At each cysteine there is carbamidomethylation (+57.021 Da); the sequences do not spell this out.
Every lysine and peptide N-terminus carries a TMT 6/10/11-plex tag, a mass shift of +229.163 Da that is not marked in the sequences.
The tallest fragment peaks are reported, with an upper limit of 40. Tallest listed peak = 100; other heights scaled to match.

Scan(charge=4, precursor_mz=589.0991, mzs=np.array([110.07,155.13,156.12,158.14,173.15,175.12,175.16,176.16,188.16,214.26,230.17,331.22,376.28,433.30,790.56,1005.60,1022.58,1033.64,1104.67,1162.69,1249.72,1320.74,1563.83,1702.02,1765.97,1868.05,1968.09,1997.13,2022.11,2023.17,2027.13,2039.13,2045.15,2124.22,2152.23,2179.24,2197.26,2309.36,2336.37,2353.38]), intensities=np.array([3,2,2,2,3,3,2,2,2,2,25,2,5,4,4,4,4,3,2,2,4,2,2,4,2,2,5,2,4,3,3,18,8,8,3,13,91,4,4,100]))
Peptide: TTSKEVSENEKGK, 90%
Elemental formula: C90[13C]16H181N21[15N]4O33
Monoisotopic mass: 2352.3672 Da
Matched intensity: 45%
Bonds covered: 8 of 12
Organism: Homo sapiens
Measured neutral mass: 2352.367 Da
Residues whose order the peaks leave open: T2-E5, N9-E10
Ions assigned:
ion	m/z
parent	2353.38
whole tag	230.17
y1	376.28
y2	433.30
y3	790.56
y7	1249.72
b5	1005.60
y12	2023.17
y5	1033.64
b8	1320.74
b6	1104.67
b10	1563.83
b1	331.22
y6	1162.69

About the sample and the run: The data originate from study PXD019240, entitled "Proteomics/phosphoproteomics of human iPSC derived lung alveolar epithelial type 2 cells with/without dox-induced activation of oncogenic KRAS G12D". The sample was sourced from Homo sapiens. Conditions of this sample: strain: iPSC line with NKX2-1 GFP and SFTPC tdTomato reporters; material: iPSC-derived alveolar epithelial type 2 cells; genotype: doxycycline-inducible KRAS G12D in AAVS1; extract: whole proteome; tmt mix: doxycycline vs vehicle. The digestion used trypsin. The instrument was Q Exactive HF-X. Note that fragments of known charge are reported as if singly charged.